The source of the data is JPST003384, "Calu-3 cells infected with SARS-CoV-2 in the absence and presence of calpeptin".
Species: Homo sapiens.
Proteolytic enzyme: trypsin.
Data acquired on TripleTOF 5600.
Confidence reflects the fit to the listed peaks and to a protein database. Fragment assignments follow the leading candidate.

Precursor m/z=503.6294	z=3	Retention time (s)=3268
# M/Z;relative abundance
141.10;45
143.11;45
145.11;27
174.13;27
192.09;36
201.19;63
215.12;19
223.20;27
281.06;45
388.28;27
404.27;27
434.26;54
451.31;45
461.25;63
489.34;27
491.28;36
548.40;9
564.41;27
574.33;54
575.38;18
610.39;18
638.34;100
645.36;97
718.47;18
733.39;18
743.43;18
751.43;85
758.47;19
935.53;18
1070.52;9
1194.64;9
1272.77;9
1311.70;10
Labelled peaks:
461.25: y4
574.33: y5 +L
645.36: y6 +A
434.26: b1 +[+304.2054]-E
491.28: b2 +G
638.34: b3 +F
751.43: b4 +L
935.53: b6 +LA
Top hit: [+304.2054]-EGFLLALTQGR
Assignment confidence: firm, 99%
Molecular formula: C61[13C]7H113N18[15N]O19 | Calculated mass: 1507.8665 Da | Share of listed intensity explained: 44% | Species: Homo sapiens | Residues whose order the peaks leave open: T8-R11